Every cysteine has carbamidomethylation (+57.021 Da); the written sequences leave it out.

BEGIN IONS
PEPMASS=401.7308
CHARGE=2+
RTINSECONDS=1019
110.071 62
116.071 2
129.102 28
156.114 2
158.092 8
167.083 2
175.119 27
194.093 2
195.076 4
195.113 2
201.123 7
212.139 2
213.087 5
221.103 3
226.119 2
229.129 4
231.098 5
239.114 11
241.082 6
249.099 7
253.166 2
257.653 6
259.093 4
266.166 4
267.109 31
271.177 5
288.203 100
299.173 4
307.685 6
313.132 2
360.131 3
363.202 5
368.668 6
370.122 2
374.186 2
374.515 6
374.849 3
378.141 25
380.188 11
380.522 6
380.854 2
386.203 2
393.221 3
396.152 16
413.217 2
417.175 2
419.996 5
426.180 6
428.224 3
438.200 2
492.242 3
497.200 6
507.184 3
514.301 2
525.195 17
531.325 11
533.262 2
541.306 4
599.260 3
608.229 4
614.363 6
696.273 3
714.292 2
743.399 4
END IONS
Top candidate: RLSEAAR
Chance of being right: 85%
Monoisotopic mass: 801.4457 Da | Error: +1.7 ppm | Explained intensity: 9% | Bond coverage: 2 of 6 | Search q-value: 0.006 | Protein match: DNA repair protein RadA (radA, P9WHJ9) | Protein positions: 411-417 | Protein's organism: Mycobacterium tuberculosis | Measured neutral mass: 801.447 Da
Assigned peaks: {"175.119": "y1", "533.262": "y5", "158.092": "y1-NH3", "229.129": "y2-NH3", "428.224": "y4-H2O", "253.166": "b2-NH3", "393.221": "precursor-NH3^2+"}

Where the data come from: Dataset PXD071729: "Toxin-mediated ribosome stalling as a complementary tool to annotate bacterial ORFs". Sample from Mycobacterium tuberculosis H37Rv. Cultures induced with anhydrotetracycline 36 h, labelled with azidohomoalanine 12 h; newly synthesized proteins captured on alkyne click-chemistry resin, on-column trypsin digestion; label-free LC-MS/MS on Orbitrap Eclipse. Protein cleavage by trypsin. These spectra were measured on Orbitrap Eclipse.